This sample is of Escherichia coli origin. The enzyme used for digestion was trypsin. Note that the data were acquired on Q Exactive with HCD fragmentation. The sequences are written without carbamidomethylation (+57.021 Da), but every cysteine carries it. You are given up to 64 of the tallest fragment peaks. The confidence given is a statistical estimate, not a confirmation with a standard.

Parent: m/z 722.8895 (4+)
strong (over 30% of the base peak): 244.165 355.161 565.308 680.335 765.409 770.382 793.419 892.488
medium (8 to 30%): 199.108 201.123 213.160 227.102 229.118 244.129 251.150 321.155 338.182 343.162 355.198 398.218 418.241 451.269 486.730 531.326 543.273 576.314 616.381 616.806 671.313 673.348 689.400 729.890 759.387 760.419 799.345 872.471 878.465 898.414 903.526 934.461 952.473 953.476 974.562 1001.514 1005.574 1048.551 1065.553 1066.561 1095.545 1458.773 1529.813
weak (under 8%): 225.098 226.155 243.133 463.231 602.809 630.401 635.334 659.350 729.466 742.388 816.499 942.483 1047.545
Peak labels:
- y2 +YR, 338.182
- y3 +I, 451.269
- y4 +N, 565.308
- y5 +D, 680.335
- y6 +I, 793.419
- y7 +V, 892.488
- y8 +L, 1005.574
- b3 +LFH, 398.218
- b6 +SDA, 671.313
- b7 +V, 770.382
- b10 +PID, 1095.545
- b11(2+) +H, 616.806
- b12(2+) +L, 673.348
- b13 +I, 1458.773
- b13(2+), 729.890
- b14 +A, 1529.813
- b14(2+), 765.409
- b17(2+) +PEQ, 942.483
- y2-NH3, 321.155
- a7, 742.388
- PE-CO internal, 199.108
- ID-CO internal, 201.123
- LV internal, 213.160
- HS internal, 225.098
- PE internal, 227.102
- ID internal, 229.118
- HL internal, 251.150
- IDN internal, 343.162
- PEQ internal, 355.161
- PIDH internal, 463.231
- PIDHL internal, 576.314
- PIDHLI internal, 689.400
Sequence: LFHSDAVPIDHLIAPEQLVIDNIYR [99%]
Formula: C133H206N34O38 | Intensity explained: 64% | Cleavages seen: 15 of 24 | From protein: Trk system potassium uptake protein TrkA (trkA, P0AGJ0) | Protein positions: 111-135 | Organism: Escherichia coli | Order not shown by the fragments: L1-H3, S4-A6, P8-D10, P15-Q17, Y24-R25